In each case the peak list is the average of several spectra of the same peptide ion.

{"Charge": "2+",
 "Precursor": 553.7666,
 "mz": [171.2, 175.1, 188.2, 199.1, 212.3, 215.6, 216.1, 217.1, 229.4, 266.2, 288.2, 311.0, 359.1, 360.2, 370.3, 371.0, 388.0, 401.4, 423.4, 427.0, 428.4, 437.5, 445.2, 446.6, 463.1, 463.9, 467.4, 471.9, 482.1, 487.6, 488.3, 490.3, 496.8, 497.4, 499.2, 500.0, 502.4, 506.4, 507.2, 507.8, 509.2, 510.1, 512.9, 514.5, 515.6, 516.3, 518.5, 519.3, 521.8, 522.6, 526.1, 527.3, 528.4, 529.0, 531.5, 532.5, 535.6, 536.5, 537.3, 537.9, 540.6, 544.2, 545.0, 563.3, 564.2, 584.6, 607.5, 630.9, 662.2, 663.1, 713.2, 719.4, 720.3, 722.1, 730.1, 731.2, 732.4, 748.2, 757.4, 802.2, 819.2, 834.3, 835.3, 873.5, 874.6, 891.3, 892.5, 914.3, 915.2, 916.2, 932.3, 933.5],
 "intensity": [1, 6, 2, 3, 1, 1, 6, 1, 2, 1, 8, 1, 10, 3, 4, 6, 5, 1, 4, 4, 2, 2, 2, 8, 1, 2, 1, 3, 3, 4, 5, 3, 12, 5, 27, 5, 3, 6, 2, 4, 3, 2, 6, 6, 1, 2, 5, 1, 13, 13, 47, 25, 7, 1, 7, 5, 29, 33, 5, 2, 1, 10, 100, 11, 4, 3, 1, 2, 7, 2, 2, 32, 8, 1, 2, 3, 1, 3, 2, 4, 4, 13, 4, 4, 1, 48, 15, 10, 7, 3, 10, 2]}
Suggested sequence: NTGDGVGM[+15.9949]AIR
Estimated confidence: 99%
PTMs: oxidation on M8 | Molecular formula: C43H75N15O17S | Calculated monoisotopic mass: 1105.5186 Da | Protein's organism: Escherichia coli | Residues whose order the peaks leave open: G7-M8
Marked peaks:
175.1 y1
288.2 y2
359.1 y3
563.3 y5
662.2 y6
719.4 y7
834.3 y8
891.3 y9
446.6 y9(2+)
496.8 y10(2+)
216.1 b2
388.0 b4
445.2 b5
544.2 b6
748.2 b8
819.2 b9
932.3 b10
199.1 b2-17
371.0 b4-17
427.0 b5-18
526.1 b6-18
731.2 b8-17
802.2 b9-17
914.3 b10-18
545.0 parent-18(2+)
360.2 y3+i
564.2 y5+i
663.1 y6+i
720.3 y7+i
835.3 y8+i

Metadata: Species sampled: Escherichia coli. Which fragmentation method? CID. Expect fragment mass errors of up to 0.5 m/z.